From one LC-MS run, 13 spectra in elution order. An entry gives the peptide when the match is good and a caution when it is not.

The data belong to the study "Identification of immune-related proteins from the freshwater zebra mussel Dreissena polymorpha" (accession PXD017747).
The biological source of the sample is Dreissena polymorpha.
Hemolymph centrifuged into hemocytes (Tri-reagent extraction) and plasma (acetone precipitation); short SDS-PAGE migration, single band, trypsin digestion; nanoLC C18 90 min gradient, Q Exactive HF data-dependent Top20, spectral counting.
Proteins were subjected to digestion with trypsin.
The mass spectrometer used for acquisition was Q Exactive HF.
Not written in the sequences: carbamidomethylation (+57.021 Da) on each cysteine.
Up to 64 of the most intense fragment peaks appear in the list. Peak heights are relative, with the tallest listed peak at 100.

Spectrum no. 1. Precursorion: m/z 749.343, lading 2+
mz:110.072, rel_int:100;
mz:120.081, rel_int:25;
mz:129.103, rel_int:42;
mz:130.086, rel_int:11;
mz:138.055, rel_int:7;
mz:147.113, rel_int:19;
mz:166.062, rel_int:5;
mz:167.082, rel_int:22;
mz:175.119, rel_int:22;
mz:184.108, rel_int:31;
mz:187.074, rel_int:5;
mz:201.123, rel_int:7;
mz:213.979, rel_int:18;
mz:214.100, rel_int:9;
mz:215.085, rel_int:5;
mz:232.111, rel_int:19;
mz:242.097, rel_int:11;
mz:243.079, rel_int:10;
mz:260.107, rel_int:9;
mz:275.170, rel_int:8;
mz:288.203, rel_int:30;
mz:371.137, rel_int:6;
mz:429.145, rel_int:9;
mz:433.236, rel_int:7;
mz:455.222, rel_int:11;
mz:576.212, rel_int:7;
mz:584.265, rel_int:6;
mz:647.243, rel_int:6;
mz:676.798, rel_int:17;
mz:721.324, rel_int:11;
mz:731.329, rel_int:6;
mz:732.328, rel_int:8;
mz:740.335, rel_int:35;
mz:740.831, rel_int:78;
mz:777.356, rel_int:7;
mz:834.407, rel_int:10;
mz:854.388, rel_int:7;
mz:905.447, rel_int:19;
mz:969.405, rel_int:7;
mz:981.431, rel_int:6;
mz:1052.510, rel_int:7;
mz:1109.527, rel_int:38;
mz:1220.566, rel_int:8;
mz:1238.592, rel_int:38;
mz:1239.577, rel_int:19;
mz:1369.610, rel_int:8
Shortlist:
  QMEGFALHEGTGAK with a sodium ion in place of a proton (+21.982 Da) (unlocalised) - 90%
Observed mass: 1496.671 Da
Peak labels: 147.11 y1; 275.17 y3; 433.24 y5; 584.27 y6; 721.32 y7; 834.41 y8; 905.45 y9; 1052.51 y10; 1109.53 y11; 1238.59 y12; 1369.61 y13; 260.11 b2; 777.36 b7; 129.10 y1-H2O; 130.09 y1-NH3; 201.12 y2-NH3; 1220.57 y12-H2O; 676.80 y13-NH3 2+; 242.10 b2-H2O; 243.08 b2-NH3; 371.14 b3-H2O; 429.15 b4-NH3; 576.21 b5-NH3; 647.24 b6-NH3; 232.11 a2; 740.34 prec-H2O 2+; 740.83 prec-NH3 2+; 110.07 immonium H; 120.08 immonium F

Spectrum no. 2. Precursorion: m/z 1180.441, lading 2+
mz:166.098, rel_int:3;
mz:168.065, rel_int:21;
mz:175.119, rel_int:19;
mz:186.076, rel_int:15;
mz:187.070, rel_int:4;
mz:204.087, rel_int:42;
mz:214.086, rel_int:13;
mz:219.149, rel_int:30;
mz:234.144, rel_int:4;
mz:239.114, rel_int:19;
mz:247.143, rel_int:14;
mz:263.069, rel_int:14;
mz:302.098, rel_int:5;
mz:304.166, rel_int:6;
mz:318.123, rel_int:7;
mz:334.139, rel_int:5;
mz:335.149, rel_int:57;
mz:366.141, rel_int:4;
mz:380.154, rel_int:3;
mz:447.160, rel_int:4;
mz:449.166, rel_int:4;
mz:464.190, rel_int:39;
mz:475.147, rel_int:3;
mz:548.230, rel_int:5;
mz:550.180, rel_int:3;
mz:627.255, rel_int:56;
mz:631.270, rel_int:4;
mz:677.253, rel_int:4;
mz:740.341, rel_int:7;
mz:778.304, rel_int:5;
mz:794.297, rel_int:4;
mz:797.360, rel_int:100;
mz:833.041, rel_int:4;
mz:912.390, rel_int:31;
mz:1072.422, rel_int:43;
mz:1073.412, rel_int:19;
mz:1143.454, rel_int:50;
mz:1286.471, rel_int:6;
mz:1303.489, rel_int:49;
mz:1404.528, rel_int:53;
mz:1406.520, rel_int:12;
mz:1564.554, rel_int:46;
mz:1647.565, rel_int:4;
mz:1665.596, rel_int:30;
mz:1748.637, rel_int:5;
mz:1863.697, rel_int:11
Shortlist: no reliable match
Observed mass: 2358.867 Da

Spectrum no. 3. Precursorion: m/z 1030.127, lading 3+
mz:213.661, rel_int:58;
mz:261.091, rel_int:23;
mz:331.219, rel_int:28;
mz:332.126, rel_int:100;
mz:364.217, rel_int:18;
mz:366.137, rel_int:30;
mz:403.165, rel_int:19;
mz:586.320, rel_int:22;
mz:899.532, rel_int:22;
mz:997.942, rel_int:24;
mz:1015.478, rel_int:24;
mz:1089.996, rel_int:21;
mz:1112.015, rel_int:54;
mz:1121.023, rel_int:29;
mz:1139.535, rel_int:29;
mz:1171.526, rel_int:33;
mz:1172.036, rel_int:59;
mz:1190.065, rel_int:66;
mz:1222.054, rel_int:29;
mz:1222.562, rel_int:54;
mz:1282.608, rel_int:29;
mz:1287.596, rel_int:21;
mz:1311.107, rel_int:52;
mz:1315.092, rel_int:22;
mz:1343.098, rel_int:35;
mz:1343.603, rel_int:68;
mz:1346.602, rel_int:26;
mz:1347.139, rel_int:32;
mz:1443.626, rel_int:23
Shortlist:
  AMEAGGQ[+0.9840]TTFCLQM[+15.9949]ENMASQASPGIERR - 25%
  AMEAGGQ[+0.9840]TTFCLQMENM[+15.9949]ASQASPGIERR - 20%
  AMEAGGQTTFCLQM[+15.9949]EN[+0.9840]MASQASPGIERR - 20%
  AMEAGGQTTFCLQ[+0.9840]M[+15.9949]ENMASQASPGIERR - 10%
  other - 25%
Observed mass: 3087.359 Da
Peak labels (first sequence): 331.22 y2; 364.22 y6 2+; 586.32 y11 2+; 1121.02 y19 2+; 1171.53 y20 2+; 1222.05 y21 2+; 1315.09 y23 2+; 1343.60 y24 2+; 1443.63 y26 2+; 332.13 b3; 403.17 b4; 1112.02 y19-H2O 2+; 1139.54 y20-CH4SO 2+; 1190.07 y21-CH4SO 2+; 261.09 ME internal; 1172.04 y20 2+ isotope; 1222.56 y21 2+ isotope

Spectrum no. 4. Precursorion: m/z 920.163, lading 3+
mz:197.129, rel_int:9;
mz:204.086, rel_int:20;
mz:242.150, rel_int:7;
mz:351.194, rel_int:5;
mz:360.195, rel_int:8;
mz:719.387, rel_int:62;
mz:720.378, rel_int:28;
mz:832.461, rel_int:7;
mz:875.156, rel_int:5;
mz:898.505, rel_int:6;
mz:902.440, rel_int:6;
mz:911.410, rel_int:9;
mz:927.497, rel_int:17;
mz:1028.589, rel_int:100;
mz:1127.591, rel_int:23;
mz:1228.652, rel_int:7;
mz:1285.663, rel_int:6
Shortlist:
  TGTPDRTVVTVTGGTGTQPVLPGSFVGR via the M+1 peak - 90%
Molecular formula: C119H197N35O40 | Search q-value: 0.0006 | Protein's organism: Dreissena polymorpha | Observed mass: 2757.467 Da (M+1 peak)
Peak labels: 719.39 y7; 360.20 y7 2+; 832.46 y8; 1028.59 y10; 927.50 b9; 1127.59 b11; 1228.65 b12; 1285.66 b13; 351.19 y7-H2O 2+; 197.13 PV internal

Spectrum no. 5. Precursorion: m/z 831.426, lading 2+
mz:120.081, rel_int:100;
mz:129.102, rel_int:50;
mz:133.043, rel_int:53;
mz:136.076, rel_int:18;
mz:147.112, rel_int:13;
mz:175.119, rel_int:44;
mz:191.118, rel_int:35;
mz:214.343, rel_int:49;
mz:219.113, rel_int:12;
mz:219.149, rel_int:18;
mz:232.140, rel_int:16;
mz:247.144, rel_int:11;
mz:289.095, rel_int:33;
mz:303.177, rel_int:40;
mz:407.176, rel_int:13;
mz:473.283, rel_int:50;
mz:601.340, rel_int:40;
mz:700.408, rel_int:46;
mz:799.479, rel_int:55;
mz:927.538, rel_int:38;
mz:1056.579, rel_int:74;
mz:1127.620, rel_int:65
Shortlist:
  VFCQAEQVVQGIAGR - 75%
  other - 25%
Observed mass: 1660.837 Da
Peak labels: 175.12 y1; 232.14 y2; 303.18 y3; 473.28 y5; 601.34 y6; 700.41 y7; 799.48 y8; 927.54 y9; 1056.58 y10; 1127.62 y11; 247.14 b2; 407.18 b3; 219.15 a2; 289.10 CQ internal; 120.08 immonium F; 133.04 immonium C(cam)

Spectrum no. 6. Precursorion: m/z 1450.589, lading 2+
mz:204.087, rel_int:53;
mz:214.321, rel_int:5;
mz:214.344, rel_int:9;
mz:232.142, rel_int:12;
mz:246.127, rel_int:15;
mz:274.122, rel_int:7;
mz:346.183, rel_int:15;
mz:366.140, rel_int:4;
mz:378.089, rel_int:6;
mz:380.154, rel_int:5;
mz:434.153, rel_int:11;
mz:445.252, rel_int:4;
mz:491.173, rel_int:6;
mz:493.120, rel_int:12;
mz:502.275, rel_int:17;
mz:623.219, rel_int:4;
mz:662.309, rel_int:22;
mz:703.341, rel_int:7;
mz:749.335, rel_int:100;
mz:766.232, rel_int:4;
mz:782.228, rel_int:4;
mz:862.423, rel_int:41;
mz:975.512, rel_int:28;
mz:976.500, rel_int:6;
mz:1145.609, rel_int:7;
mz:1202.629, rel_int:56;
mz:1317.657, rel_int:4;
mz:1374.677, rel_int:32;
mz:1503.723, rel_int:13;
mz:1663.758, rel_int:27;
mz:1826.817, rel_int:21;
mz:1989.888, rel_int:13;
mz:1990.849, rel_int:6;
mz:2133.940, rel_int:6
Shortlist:
  CLCGCDGSYYCEGDGGLLISCGVNGR via the M+1 peak - 99%
Molecular formula: C115H179N35O43S5 | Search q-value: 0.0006 | Protein's organism: Dreissena polymorpha | Observed mass: 2899.163 Da (M+1 peak)
Peak labels: 232.14 y2; 346.18 y3; 445.25 y4; 502.28 y5; 662.31 y6; 749.34 y7; 862.42 y8; 975.51 y9; 1145.61 y11; 1202.63 y12; 1317.66 y13; 1374.68 y14; 1503.72 y15; 1663.76 y16; 1826.82 y17; 1989.89 y18; 2133.94 y20; 274.12 b2; 434.15 b3; 491.17 b4; 766.23 b6; 246.13 a2; 378.09 CGC internal; 493.12 CGCD internal

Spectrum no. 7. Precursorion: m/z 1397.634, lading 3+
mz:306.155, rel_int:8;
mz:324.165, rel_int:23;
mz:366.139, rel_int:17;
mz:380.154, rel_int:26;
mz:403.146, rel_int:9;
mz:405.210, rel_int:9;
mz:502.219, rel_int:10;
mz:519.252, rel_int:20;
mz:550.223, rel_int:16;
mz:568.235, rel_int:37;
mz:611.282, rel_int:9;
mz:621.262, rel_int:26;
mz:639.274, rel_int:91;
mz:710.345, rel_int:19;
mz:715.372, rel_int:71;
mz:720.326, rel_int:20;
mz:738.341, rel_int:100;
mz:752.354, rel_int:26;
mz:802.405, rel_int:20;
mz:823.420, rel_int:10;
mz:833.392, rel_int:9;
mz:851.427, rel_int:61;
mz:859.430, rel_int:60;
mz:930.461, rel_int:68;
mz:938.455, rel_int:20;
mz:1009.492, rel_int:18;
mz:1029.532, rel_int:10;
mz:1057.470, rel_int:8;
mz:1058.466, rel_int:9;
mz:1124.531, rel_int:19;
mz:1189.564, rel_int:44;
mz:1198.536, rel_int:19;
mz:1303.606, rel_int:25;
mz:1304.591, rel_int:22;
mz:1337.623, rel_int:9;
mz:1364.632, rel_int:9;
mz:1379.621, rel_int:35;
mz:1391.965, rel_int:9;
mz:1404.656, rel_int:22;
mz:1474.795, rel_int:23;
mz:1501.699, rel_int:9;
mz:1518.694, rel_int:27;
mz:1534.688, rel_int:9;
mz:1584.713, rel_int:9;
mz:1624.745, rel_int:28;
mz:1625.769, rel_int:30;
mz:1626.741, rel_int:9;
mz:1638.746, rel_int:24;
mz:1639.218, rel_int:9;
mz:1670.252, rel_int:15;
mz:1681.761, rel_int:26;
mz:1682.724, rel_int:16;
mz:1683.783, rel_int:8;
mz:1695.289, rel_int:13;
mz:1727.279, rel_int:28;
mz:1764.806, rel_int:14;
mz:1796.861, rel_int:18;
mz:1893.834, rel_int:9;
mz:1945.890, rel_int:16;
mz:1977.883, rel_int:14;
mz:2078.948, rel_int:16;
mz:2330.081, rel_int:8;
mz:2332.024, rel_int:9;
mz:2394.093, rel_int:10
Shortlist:
  VHSEDAVISADSSTGQVIHDALEM[+15.9949]YNTNCVAGSPVNTER via the M+1 peak - 30%
  other - 70%
Observed mass: 4189.880 Da (M+1 peak)
Peak labels: 405.21 y3; 519.25 y4; 715.37 y6; 802.41 y7; 859.43 y8; 930.46 y9; 1029.53 y10; 1189.56 y11; 1303.61 y12; 1404.66 y13; 1518.69 y14; 1681.76 y15; 1626.74 y30 2+; 1670.25 y31 2+; 324.17 b3; 568.24 b5; 639.27 b6; 738.34 b7; 851.43 b8; 938.46 b9; 1009.49 b10; 1124.53 b11; 1584.71 b16; 1683.78 b17; 1796.86 b18; 1764.81 y16-CH4SO; 1893.83 y17-CH4SO; 306.16 b3-H2O; 550.22 b5-H2O; 621.26 b6-H2O; 720.33 b7-H2O; 833.39 b17-H2O 2+; 611.28 a6; 710.35 a7; 403.15 SEDA internal

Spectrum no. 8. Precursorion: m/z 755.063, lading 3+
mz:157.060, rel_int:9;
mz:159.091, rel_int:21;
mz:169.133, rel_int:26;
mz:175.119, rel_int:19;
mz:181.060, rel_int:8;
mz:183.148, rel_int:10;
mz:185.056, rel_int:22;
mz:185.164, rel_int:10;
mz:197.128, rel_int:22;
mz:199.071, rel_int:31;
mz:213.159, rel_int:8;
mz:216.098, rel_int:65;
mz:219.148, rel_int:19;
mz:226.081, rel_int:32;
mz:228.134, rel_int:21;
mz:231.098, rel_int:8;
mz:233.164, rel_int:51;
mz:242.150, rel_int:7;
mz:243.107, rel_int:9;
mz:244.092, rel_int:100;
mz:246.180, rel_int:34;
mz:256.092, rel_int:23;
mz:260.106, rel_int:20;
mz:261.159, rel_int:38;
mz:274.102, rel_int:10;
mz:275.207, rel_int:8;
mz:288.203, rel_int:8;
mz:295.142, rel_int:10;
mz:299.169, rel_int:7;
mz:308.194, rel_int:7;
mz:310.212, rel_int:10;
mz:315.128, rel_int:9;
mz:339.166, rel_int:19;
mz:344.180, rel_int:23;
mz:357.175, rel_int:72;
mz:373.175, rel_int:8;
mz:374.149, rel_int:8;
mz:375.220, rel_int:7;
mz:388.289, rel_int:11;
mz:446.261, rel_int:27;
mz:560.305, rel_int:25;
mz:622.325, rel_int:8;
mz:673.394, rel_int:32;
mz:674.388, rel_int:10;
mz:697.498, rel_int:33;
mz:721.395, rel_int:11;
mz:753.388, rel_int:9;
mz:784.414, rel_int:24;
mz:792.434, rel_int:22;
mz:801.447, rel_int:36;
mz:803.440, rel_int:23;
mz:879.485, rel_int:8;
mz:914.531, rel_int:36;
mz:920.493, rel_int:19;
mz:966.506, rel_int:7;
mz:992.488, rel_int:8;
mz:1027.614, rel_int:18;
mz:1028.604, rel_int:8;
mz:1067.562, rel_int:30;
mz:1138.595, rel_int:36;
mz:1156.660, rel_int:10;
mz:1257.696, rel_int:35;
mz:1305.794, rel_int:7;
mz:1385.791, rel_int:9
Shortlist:
  NELMQNFKTELLQLNAEVK via the M+1 peak - 60%
  NELMQN[+0.9840]FKTELLQLNAEVK - 30%
  NELMQ[+0.9840]NFKTELLQLNAEVK - 5%
Protein's organism: Dreissena polymorpha | Observed mass: 2262.167 Da (M+1 peak)
Peak labels (first sequence): 246.18 y2; 375.22 y3; 446.26 y4; 560.31 y5; 673.39 y6; 801.45 y7; 914.53 y8; 1027.61 y9; 1156.66 y10; 1257.70 y11; 1385.79 y12; 244.09 b2; 357.18 b3; 784.41 y7-NH3; 879.49 y15-NH3 2+; 226.08 b2-H2O; 339.17 b3-H2O; 216.10 a2; 228.13 LN internal; 231.10 TE internal; 242.15 LQ internal; 243.11 QN internal; 260.11 MQ internal; 299.17 LNA internal; 315.13 NAE internal; 344.18 TEL internal; 374.15 MQN internal

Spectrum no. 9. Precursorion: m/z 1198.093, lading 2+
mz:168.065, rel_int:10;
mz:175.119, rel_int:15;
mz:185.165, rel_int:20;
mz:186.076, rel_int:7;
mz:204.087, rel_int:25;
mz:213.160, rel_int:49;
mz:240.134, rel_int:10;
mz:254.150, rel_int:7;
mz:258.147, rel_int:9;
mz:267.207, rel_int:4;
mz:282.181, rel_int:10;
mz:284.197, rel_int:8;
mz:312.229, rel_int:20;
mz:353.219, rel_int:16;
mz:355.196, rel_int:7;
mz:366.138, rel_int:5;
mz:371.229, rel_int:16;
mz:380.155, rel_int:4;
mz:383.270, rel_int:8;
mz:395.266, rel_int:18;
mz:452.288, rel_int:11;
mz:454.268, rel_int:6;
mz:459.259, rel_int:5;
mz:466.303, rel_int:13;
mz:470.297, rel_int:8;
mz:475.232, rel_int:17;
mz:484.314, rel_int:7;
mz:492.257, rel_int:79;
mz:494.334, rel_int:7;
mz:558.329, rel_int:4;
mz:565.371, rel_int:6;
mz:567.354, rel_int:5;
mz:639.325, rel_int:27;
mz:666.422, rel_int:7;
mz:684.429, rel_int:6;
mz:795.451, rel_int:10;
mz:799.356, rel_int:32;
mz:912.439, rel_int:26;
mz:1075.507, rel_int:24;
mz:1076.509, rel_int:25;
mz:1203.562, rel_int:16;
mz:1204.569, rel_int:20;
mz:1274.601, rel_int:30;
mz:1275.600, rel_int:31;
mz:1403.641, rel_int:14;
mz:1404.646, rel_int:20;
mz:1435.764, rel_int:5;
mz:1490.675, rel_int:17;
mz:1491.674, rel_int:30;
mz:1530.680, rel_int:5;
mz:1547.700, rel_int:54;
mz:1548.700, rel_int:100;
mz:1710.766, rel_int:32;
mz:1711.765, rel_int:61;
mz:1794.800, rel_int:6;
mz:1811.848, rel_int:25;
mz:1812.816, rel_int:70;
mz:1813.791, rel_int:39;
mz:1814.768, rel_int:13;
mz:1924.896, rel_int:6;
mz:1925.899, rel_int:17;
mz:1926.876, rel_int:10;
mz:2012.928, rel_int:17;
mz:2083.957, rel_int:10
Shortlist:
  VLVASLTYGSEAQ[+0.9840]YLCFPGYR - 75%
  other - 25%
Observed mass: 2394.171 Da
Peak labels: 175.12 y1; 492.26 y4; 639.33 y5; 799.36 y6; 912.44 y7; 1075.51 y8; 1204.57 y9; 1275.60 y10; 1404.65 y11; 1491.67 y12; 1548.70 y13; 1711.77 y14; 1812.82 y15; 1925.90 y16; 2012.93 y17; 2083.96 y18; 213.16 b2; 312.23 b3; 383.27 b4; 470.30 b5; 684.43 b7; 475.23 y4-NH3; 1530.68 y13-H2O; 1794.80 y15-H2O; 452.29 b5-H2O; 565.37 b6-H2O; 666.42 b7-H2O; 185.17 a2; 240.13 VAS-H2O internal; 258.15 VAS internal; 284.20 LVA internal; 371.23 LVAS internal; 1076.51 y8 isotope

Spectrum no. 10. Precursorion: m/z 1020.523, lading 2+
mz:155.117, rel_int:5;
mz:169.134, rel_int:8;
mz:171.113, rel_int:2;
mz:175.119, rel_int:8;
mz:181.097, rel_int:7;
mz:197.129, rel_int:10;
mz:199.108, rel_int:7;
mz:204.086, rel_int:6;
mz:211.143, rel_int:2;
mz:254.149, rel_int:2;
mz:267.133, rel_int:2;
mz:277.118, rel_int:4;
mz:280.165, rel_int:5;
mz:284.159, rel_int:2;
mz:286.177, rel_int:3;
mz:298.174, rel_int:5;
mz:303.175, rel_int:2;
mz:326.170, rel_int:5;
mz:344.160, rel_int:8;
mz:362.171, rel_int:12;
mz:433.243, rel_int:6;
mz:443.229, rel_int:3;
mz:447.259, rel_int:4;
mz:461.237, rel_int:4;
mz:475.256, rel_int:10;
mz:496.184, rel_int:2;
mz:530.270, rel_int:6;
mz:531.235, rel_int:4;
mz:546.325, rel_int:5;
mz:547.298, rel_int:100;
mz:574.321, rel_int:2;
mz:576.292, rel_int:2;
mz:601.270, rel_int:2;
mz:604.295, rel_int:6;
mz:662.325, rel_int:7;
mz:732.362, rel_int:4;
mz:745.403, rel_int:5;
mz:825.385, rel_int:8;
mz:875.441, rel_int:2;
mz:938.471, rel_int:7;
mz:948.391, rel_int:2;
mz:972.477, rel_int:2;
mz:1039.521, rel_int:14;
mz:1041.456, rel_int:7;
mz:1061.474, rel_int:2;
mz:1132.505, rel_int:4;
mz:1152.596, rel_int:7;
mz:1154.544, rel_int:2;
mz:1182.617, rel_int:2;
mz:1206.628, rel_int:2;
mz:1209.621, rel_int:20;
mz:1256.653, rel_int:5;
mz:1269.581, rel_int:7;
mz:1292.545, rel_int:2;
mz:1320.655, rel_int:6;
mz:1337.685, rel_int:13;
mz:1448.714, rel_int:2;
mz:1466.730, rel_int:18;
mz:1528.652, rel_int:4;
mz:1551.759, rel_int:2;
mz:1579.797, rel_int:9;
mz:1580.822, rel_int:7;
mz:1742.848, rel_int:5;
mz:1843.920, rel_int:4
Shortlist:
  IPSYLEQGLTLYDPFQR - 75%
  other - 25%
Observed mass: 2039.031 Da
Peak labels: 175.12 y1; 303.18 y2; 547.30 y4; 662.33 y5; 825.39 y6; 938.47 y7; 1039.52 y8; 1152.60 y9; 1209.62 y10; 1337.69 y11; 1466.73 y12; 1579.80 y13; 1742.85 y14; 211.14 b2; 298.17 b3; 461.24 b4; 574.32 b5; 530.27 y4-NH3; 1320.66 y11-NH3; 1448.71 y12-H2O; 280.17 b3-H2O; 443.23 b4-H2O; 433.24 a4; 546.33 a5; 171.11 GL internal

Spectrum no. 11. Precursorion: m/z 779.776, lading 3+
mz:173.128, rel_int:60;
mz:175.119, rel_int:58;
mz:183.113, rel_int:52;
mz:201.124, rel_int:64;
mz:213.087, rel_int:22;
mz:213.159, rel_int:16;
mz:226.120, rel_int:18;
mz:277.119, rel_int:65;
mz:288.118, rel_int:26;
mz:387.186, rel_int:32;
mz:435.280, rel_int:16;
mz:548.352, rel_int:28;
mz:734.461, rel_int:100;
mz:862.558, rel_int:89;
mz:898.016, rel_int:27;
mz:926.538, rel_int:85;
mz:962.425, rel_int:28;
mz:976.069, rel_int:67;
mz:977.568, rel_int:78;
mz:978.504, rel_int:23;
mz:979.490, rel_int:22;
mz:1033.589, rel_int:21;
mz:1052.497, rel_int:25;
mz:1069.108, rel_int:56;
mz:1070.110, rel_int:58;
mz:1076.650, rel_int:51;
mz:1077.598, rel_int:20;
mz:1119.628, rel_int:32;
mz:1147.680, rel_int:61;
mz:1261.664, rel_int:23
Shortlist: no peptide assigned
Observed mass: 2336.306 Da

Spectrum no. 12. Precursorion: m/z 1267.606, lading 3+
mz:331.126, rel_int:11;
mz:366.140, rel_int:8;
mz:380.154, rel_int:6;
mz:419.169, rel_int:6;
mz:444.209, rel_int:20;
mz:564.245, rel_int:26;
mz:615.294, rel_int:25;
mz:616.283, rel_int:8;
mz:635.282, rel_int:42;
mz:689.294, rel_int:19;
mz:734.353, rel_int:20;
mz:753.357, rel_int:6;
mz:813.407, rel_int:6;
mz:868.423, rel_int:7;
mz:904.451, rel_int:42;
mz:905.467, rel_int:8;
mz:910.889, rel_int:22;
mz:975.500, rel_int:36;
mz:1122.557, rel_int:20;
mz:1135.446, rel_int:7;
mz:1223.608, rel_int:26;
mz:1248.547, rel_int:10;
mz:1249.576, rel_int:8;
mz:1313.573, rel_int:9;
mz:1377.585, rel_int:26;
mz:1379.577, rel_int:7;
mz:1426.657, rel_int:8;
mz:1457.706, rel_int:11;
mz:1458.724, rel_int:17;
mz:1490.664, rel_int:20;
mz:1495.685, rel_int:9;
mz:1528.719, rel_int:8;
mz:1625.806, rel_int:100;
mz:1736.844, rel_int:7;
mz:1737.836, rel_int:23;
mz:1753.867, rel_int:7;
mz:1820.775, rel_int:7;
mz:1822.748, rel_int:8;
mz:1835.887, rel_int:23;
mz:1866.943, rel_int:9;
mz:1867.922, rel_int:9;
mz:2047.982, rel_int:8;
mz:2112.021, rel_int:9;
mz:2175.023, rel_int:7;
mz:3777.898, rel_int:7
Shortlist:
  DRM[+15.9949]PVSDCSALELSNEIIQPASFTFAGLVACQEK via the M+1 peak - 99%
Molecular formula: C162H259N43O56S3 | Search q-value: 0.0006 | Protein's organism: Dreissena polymorpha | Observed mass: 3799.796 Da (M+1 peak)
Peak labels: 564.25 y4; 635.28 y5; 734.35 y6; 904.45 y8; 975.50 y9; 1122.56 y10; 1223.61 y11; 1457.71 y13; 1528.72 y14; 1625.81 y15; 813.41 y15 2+; 1753.87 y16; 1866.94 y17; 419.17 b3; 615.29 b5; 1135.45 b10; 1248.55 b11; 1377.59 b12; 689.29 b12 2+; 1490.66 b13; 1820.78 b16; 910.89 b16 2+; 2175.02 b19; 1736.84 y16-NH3; 868.42 y16-H2O 2+; 753.36 b7-CH4SO; 1313.57 b12-CH4SO; 1426.66 b13-CH4SO; 331.13 SNE internal; 444.21 ELSN internal; 1737.84 y16-NH3 isotope

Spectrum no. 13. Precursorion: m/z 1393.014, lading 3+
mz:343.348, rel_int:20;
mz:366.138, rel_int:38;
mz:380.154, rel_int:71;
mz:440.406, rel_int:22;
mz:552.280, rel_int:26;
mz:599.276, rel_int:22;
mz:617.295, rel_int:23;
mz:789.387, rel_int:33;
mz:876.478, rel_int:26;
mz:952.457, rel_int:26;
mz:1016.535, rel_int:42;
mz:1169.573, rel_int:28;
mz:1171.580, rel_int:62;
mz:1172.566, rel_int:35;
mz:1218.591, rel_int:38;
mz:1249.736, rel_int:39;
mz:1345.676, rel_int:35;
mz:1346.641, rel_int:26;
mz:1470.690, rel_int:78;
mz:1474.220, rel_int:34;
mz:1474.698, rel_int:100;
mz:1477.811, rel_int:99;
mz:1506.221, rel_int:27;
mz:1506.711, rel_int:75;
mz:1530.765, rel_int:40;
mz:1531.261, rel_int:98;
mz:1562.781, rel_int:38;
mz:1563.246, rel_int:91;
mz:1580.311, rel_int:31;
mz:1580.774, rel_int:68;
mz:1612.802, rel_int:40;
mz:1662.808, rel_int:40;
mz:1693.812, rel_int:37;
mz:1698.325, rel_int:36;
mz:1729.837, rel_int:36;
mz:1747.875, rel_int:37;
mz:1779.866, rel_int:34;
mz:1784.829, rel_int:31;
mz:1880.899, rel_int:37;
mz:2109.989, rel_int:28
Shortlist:
  DFGPSLTAYVLATM[+15.9949]QECQDRTQSIQNSIQTSISALER via the M+2 peak - 85%
  other - 15%
Molecular formula: C175H284N50O64S2 | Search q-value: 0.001 | Protein's organism: Dreissena polymorpha | Observed mass: 4176.020 Da (M+2 peak)
Peak labels: 876.48 y8; 1016.54 y18 2+; 1346.64 y23 2+; 1470.69 y25 2+; 1506.22 y26 2+; 1562.78 y27 2+; 1693.81 y29 2+; 1779.87 y31 2+; 617.30 b6; 789.39 b8; 952.46 b9; 1474.22 y26-CH4SO 2+; 1530.77 y27-CH4SO 2+; 1747.88 y31-CH4SO 2+; 599.28 b6-H2O; 1506.71 y26 2+ isotope; 1531.26 y27-CH4SO 2+ isotope